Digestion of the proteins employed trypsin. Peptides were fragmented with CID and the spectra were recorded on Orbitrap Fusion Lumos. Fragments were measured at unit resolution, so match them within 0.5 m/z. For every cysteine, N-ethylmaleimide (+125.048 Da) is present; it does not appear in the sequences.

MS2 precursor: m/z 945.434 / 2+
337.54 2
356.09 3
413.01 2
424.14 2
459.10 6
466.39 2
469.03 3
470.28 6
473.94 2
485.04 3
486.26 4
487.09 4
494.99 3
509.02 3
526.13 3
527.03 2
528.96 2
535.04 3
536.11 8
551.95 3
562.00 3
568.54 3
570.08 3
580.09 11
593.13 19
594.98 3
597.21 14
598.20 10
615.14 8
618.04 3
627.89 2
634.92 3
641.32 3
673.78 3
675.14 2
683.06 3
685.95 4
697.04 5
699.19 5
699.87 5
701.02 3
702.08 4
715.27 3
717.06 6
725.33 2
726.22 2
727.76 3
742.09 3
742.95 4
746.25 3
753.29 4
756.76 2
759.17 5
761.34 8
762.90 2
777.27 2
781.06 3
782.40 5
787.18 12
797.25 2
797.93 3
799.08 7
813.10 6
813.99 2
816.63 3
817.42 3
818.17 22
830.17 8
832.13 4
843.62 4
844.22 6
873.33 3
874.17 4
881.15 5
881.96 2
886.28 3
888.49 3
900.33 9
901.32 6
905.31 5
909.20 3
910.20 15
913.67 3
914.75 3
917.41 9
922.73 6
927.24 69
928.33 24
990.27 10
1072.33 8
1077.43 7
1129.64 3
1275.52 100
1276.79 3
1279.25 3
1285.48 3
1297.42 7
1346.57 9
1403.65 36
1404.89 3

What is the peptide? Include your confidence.
- SDNGIGAPTSGDGPAGPYTR (99%)

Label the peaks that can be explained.
y13 1275.52
y15 1403.65
y8 818.17
y5 593.13
b7-H2O 597.21
y17++ 787.18
y10 990.27
y14 1346.57
b10 900.33
y4 536.11
b7 615.14
b12 1072.33
y7 761.34
b15 1297.42
y11 1077.43
b10 M+1 901.32
a5 459.10
b6-H2O 526.13
b5-H2O 469.03
b4-H2O 356.09

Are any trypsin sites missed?
None present.

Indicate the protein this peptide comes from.
Acidic mammalian chitinase (Chia, Q91XA9), residues 277 to 296.